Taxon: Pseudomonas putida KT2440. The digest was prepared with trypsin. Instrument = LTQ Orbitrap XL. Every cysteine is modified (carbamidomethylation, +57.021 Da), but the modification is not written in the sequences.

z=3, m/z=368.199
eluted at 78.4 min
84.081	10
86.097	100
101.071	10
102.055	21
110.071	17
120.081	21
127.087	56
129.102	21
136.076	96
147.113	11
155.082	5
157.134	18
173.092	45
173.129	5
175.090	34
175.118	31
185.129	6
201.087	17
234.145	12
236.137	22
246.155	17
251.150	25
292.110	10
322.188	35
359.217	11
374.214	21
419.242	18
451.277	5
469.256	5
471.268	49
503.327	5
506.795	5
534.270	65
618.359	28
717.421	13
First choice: LHAFYPQAR
Match confidence: 99%
Elemental formula: C52H75N15O12; Calculated mass: 1101.5720 Da; Matched intensity: 52%; From protein: Tryptophan 2-monooxygenase (PP_4983, Q88D45); Organism: Pseudomonas putida; Precursor neutral mass: 1101.575 Da; Order not shown by the fragments: L1-H2
Fragment assignments: 86.097: L/I immonium, 136.076: Y immonium, 471.268: y4, 322.188: b3, 175.118: y1, 251.150: b2, 236.137: y4^2+, 120.081: F immonium, 374.214: y3, 246.155: y2, 110.071: H immonium, 101.071: Q immonium, 469.256: b4